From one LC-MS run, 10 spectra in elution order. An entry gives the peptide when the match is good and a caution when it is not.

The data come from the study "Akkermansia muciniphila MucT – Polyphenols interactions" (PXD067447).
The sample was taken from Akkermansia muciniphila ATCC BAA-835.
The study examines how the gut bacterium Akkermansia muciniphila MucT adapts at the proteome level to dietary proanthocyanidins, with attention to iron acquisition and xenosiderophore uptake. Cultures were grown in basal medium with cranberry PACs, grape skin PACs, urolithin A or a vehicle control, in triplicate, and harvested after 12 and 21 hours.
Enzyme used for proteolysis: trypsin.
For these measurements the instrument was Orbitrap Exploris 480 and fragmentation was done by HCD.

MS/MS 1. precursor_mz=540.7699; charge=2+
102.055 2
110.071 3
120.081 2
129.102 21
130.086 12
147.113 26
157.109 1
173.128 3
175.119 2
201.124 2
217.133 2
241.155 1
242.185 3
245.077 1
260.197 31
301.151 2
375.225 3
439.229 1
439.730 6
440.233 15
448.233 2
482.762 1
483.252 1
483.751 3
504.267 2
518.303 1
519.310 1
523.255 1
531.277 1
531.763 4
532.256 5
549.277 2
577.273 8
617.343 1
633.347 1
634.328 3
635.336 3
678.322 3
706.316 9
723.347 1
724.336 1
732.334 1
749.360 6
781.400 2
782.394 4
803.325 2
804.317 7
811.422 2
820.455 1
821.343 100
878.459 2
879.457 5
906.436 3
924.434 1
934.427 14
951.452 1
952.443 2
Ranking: {"RGFSEEDLK": "99%"}
Monoisotopic mass: 1079.5247 Da
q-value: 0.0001
Assignments: b7 = 821.343; y2 = 260.197; y1 = 147.113; y1-H2O = 129.102; b8 = 934.427; y1-NH3 = 130.086; b6 = 706.316; b5 = 577.273; b7-NH3 = 804.317; precursor-NH3++ = 532.256; precursor-H2O++ = 531.763; y2-H2O = 242.185; a8 = 906.436; a6 = 678.322; y3 = 375.225; b4 = 448.233; b7-H2O = 803.325; a5 = 549.277; y4 = 504.267; immonium E = 102.055; immonium F = 120.081; y8 = 924.434; ED internal = 245.077

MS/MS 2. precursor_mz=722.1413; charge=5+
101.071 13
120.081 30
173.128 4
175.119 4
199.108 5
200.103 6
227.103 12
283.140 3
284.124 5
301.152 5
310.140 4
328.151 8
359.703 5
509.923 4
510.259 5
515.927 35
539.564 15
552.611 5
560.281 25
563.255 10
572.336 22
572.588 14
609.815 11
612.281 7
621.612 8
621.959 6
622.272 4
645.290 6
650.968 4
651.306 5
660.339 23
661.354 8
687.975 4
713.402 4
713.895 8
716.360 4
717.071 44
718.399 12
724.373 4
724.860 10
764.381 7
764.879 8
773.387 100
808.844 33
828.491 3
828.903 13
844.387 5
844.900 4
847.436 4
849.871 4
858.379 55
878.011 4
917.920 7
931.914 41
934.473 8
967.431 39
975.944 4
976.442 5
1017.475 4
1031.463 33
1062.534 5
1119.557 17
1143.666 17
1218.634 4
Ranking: {"NAEQQERHEQHGGDVFAQPETVGGASEGPFNKR": "90%"}
Monoisotopic mass: 3605.6632 Da
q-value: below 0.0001
Assignments: y15++ = 773.387; b15++ = 858.379; b16++ = 931.914; b17++ = 967.431; y15+++ = 515.927; b14++ = 808.844; b18++ = 1031.463; immonium F = 120.081; y11++ = 560.281; y13++ = 660.339; y11 = 1119.557; b14+++ = 539.564; b15+++ = 572.588; immonium Q = 101.071; y16-NH3++ = 828.903; PE internal = 227.103; y6 = 718.399; y12++ = 609.815; y14++ = 724.860; y8 = 934.473; PET internal = 328.151; b16+++ = 621.612; y15-NH3++ = 764.879; y15-H2O++ = 764.381; b17+++ = 645.290; AQ internal = 200.103; y10 = 1062.534; PE-CO internal = 199.108; y6++ = 359.703; EGP internal = 284.124; PET-H2O internal = 310.140; y1 = 175.119; y7 = 847.436; b15-NH3++ = 849.871; y12 = 1218.634; b18+++ = 687.975

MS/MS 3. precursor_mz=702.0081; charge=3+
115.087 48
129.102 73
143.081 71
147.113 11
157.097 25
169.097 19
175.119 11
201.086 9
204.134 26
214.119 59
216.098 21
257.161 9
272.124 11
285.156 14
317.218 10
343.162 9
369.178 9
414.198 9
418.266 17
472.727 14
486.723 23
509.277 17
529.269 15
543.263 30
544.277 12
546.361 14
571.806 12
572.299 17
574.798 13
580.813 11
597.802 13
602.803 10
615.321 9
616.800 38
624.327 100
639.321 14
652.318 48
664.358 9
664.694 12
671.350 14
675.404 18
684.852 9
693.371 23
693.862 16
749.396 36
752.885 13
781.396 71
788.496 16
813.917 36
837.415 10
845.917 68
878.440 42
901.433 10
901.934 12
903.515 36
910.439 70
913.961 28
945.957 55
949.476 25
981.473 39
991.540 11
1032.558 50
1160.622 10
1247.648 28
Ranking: {"AAAAEEGVQEMPERVM(ox)TIR": "85%", "AAAAEEGVQEM(ox)PERVMTIR": "5%"}
Monoisotopic mass: 2103.0089 Da
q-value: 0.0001
Assignments for the leading candidate: b2 = 143.081; y13++ = 781.396; y15++ = 910.439; y14++ = 845.917; b3 = 214.119; y16++ = 945.957; a2 = 115.087; y15-CH4SO++ = 878.440; y17++ = 981.473; y14-CH4SO++ = 813.917; y13-CH4SO++ = 749.396; y16-CH4SO++ = 913.961; y17-CH4SO++ = 949.476; y8++ = 509.277; y10++ = 639.321; b4 = 285.156; y12++ = 752.885; y9++ = 574.798; y15-H2O++ 13C = 901.934; AAE internal = 272.124; y1 = 175.119; y15-H2O++ = 901.433; AAAE internal = 343.162; b5 = 414.198; a4 = 257.161
Looks chimeric with: GVSQEDIEKTLGK [z=2] - y1 = 147.113; b2 = 157.097; y2 = 204.134; y3 = 317.218; y4 = 418.266; y5 = 546.361; y6 = 675.404; y8 = 903.515; y9 = 1032.558; y10 = 1160.622; y11 = 1247.648

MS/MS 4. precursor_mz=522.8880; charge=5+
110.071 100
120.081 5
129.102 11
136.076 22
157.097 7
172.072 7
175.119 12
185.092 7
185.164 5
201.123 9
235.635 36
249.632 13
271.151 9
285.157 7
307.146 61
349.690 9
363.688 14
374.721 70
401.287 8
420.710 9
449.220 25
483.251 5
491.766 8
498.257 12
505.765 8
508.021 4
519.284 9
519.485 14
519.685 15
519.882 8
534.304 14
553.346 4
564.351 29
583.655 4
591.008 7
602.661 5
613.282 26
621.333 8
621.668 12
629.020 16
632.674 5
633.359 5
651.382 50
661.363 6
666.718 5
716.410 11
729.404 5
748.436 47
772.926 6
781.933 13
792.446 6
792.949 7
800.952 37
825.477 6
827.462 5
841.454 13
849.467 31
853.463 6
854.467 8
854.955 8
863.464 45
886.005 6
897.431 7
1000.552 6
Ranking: {"GRFHDLNGIPVRVTYHPSYLLR": "99%"}
Monoisotopic mass: 2609.3979 Da
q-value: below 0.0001
Assignments: immonium H = 110.071; y6++ = 374.721; b5++ = 307.146; y5 = 651.382; y6 = 748.436; b15++ = 863.464; y13++ = 800.952; y4 = 564.351; b5 = 613.282; b8++ = 449.220; immonium Y = 136.076; y16+++ = 629.020; precursor-NH3^5 13C = 519.685; y13+++ = 534.304; precursor-NH3^5 = 519.485; b6++ = 363.688; b4++ = 249.632; b14++ = 781.933; b4 = 498.257; b16+++ = 621.668; y1 = 175.119; PVRVTY internal = 716.410; b7++ = 420.710; VT internal = 201.123; precursor-H2O^5 = 519.284; b9++ = 505.765; y3 = 401.287; b15-NH3++ = 854.955; precursor-NH3^5 13C2 = 519.882; b8 = 897.431; PS internal = 185.092; y13-NH3++ 13C = 792.949; LNG internal = 285.157; PS-CO internal = 157.097; y15+++ = 591.008; NG internal = 172.072; y13-NH3++ = 792.446; b14-H2O++ = 772.926; y15++ = 886.005; y17+++ = 666.718; immonium F = 120.081; PVRVT internal = 553.346

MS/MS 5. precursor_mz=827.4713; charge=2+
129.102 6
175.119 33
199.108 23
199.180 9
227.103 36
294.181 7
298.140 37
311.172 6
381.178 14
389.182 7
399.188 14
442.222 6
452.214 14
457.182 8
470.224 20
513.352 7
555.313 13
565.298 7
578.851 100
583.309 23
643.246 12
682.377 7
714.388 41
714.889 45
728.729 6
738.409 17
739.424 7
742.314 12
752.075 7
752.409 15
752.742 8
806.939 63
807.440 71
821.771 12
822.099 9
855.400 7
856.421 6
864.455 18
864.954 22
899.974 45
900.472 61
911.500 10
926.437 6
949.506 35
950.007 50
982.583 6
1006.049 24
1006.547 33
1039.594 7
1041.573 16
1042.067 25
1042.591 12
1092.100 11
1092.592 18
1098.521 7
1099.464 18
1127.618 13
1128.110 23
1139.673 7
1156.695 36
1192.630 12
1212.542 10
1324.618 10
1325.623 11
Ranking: {"LLPYQKGDFKGIFK": "90%"}
Monoisotopic mass: 1652.9290 Da
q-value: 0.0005
Assignments: y12++ 13C = 714.889; y12++ = 714.388; y8 = 911.500; a2 = 199.180; y9 = 1039.594; y2 = 294.181; y1-H2O = 129.102

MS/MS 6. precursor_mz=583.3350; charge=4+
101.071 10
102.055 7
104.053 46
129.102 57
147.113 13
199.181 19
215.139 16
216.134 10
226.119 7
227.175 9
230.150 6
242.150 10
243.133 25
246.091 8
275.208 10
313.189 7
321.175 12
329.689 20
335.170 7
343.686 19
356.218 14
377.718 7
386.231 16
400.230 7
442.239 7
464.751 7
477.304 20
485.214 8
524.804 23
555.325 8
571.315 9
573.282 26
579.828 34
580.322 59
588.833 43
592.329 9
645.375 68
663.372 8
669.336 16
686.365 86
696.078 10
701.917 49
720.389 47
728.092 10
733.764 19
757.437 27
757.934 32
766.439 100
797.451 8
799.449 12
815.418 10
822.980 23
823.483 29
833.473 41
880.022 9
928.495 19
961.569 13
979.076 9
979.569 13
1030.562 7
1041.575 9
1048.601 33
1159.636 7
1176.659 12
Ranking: {"MNKAQLIELIQSKLGADTTKK": "99%"}
Monoisotopic mass: 2329.3039 Da
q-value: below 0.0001
Assignments: y14++ = 766.439; b6 = 686.365; y12++ = 645.375; y11-NH3++ = 580.322; y1-H2O = 129.102; y13++ = 701.917; y7 = 720.389; immonium M = 104.053; y11++ = 588.833; y8 = 833.473; y11-H2O++ = 579.828; y10 = 1048.601; y14-H2O++ 13C = 757.934; y15++ 13C = 823.483; y14-H2O++ = 757.437; b5 = 573.282; IE internal = 243.133; y10++ = 524.804; y15++ = 822.980; y4 = 477.304; LI-CO internal = 199.181; b6++ = 343.686; b8 = 928.495; y20+++ = 733.764; IE-CO internal = 215.139; b6-NH3 = 669.336; LIE internal = 356.218; y1 = 147.113; y9 = 961.569; b7 = 799.449; y11 = 1176.659; QL internal = 242.150; immonium Q = 101.071; SK internal = 216.134; y2 = 275.208; y18++ = 979.076; b9 = 1041.575; y5 = 592.329; LI internal = 227.175; y6 = 663.372; b2 = 246.091; b14-NH3++ = 797.451; b8++ = 464.751; y11-NH3 = 1159.636; b7++ = 400.230; immonium E = 102.055; AQL internal = 313.189; b6-NH3++ = 335.170; NKAQ internal = 442.239; y4-H2O++ = 230.150

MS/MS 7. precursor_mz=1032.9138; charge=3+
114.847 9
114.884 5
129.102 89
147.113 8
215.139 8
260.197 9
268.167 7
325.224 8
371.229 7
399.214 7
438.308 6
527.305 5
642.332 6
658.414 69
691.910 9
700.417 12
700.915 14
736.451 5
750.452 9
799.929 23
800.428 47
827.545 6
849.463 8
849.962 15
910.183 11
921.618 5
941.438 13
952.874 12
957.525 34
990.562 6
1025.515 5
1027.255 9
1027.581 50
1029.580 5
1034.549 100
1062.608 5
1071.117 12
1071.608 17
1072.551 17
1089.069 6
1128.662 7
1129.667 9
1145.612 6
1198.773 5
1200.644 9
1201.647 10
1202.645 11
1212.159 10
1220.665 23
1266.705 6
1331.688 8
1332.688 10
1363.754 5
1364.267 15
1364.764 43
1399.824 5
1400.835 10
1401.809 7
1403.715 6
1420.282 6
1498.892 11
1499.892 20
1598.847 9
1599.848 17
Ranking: {"ELKPVKLIYISDVPGIMKDPSDPSTLIK": "90%"}
Monoisotopic mass: 3095.7192 Da
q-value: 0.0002
Assignments: y1-H2O = 129.102; y6 = 658.414; y9 = 957.525; y15++ = 799.929; b13 13C = 1499.892; y10 = 1072.551; y15 13C = 1599.848; y16++ 13C = 849.962; b12++ 13C = 700.915; b12++ = 700.417; b13 = 1498.892; y12 13C = 1332.688; y22++ = 1201.647; y11 = 1200.644; y2 = 260.197; y15 = 1598.847; KPV internal = 325.224; y1 = 147.113; y12 = 1331.688; y16++ = 849.463; a2 = 215.139; PGI internal = 268.167; b3 = 371.229; LKPV internal = 438.308; PGIMKD internal = 642.332; b12 = 1399.824; b8 = 921.618; PGIMK internal = 527.305; y25++ = 1363.754

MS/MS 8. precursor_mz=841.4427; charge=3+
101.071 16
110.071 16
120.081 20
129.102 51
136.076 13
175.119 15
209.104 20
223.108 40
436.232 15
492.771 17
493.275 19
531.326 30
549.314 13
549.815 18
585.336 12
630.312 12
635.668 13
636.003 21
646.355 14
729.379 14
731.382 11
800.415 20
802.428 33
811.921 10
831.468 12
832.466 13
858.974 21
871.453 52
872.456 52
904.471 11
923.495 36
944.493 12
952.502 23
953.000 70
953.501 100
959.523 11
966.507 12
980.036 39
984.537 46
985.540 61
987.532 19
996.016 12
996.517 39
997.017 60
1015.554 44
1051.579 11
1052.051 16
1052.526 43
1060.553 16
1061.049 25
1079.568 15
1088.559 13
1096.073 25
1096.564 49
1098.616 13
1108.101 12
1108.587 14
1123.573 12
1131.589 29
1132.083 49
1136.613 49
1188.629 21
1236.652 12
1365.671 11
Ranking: {"SYGGQALELPRLEGFSSTNIINR": "99%"}
Monoisotopic mass: 2521.2925 Da
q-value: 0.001
Assignments: y21++ = 1136.613; y18++ = 1015.554; b20-NH3++ = 1052.526; a2 = 223.108; y17++ = 980.036; y16++ = 923.495; y14++ = 802.428; b20++ = 1061.049; y15++ = 858.974; immonium F = 120.081; y7-NH3 = 800.415; immonium Q = 101.071; y1 = 175.119; y19++ = 1079.568; y10 = 1108.587; immonium Y = 136.076; y20++ = 1108.101; y8 = 904.471
Looks chimeric with: KDVTADVAALLAAQSPSVQKEFEQGKDVGSIR [z=4] - y5 = 531.326; b6 = 630.312; y6 = 646.355; b7 = 729.379; y8 = 831.468; b9 = 871.453; y9 = 959.523; b10 = 984.537

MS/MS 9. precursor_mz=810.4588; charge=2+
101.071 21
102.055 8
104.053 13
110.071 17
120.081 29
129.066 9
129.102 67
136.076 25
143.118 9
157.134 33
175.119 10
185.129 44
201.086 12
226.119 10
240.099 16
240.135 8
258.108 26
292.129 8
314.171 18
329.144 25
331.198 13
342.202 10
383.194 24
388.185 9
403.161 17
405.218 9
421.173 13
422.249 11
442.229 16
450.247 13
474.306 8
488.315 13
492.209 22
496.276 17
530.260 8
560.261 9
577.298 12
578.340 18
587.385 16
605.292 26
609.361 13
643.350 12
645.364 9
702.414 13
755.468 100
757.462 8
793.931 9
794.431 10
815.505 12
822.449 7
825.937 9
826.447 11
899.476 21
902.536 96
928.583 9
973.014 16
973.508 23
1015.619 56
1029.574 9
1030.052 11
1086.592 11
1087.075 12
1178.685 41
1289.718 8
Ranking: {"IAEQYIFPAVDILK": "99%"}
Monoisotopic mass: 1618.8970 Da
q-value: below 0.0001
Assignments: y7 = 755.468; y8 = 902.536; y1-H2O = 129.102; y9 = 1015.619; b2 = 185.129; y10 = 1178.685; a2 = 157.134; immonium F = 120.081; b5 = 605.292; EQ internal = 258.108; immonium Y = 136.076; AEQ internal = 329.144; PAVD internal = 383.194; AEQY internal = 492.209; immonium Q = 101.071; b3 = 314.171; PAVDI internal = 496.276; EQY-H2O internal = 403.161; b4 = 442.229; EQ-H2O internal = 240.099; EQY internal = 421.173; PAVDIL internal = 609.361; AE internal = 201.086; a5 = 577.298; DIL internal = 342.202; y11-NH3++ = 645.364; y11-NH3 = 1289.718; QY internal = 292.129; immonium E = 102.055

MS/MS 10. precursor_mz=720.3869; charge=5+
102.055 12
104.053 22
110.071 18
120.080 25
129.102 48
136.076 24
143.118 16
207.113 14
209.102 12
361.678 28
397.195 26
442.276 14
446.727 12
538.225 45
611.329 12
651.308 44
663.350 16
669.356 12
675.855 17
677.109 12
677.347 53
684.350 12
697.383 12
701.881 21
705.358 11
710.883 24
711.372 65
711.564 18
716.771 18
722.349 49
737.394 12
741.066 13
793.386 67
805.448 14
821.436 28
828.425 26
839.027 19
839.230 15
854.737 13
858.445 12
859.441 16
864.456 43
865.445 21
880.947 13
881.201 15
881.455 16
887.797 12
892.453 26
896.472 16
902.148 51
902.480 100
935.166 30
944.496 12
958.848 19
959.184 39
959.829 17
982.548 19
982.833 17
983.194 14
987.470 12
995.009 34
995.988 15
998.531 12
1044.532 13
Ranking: {"MTEKPIQLGLAGLGTVGSGVYETLCRNHALLEAR": "60%", "another sequence or form": "40%"}
Assignments: y18++ = 995.009; b7 = 828.425; immonium Y = 136.076; immonium M = 104.053; precursor-H2O^5 = 716.771; immonium H = 110.071; b16++ = 805.448; y19++ = 1044.532; immonium E = 102.055; b12-H2O++ = 611.329; b9 = 998.531